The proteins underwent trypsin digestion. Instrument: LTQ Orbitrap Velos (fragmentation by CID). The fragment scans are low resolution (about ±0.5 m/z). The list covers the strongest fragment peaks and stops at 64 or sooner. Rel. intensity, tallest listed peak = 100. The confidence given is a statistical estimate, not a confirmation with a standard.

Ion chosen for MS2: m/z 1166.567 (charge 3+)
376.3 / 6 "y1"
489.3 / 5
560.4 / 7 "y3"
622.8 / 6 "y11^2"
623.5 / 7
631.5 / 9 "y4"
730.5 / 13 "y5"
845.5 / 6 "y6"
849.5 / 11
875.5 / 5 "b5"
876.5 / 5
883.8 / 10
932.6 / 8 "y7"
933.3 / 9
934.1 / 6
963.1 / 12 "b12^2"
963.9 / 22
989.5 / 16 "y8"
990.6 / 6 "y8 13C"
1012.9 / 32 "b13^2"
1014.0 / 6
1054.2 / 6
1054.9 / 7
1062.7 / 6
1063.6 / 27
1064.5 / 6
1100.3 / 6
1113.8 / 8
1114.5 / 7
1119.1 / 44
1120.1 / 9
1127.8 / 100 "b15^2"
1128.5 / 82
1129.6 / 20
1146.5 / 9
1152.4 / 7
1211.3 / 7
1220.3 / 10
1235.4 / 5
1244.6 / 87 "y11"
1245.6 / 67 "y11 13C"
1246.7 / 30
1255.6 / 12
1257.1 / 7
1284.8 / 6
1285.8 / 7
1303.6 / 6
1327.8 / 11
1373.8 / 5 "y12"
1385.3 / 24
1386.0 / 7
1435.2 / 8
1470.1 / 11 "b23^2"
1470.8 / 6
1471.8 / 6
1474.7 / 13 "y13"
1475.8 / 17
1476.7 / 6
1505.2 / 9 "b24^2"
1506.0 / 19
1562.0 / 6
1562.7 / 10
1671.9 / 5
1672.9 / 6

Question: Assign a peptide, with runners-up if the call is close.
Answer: {"(tmt)-RMTEQPMMC(nem)AYC(nem)VTEPSAGSDVAAIK(tmt)": "high"}

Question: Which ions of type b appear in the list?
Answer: b5, b12, b13, b15, b23 and b24.

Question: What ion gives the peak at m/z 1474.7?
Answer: The identity of the m/z 1474.7 peak is y13: the last 13 residues (TEPSAGSDVAAIK), charge 1+.

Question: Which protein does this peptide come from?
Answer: Medium-chain specific acyl-CoA dehydrogenase, mitochondrial (Acadm, P45952), residues 148 to 173.

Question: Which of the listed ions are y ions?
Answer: y1, y3, y4, y5, y6, y7, y8, y11, y12 and y13.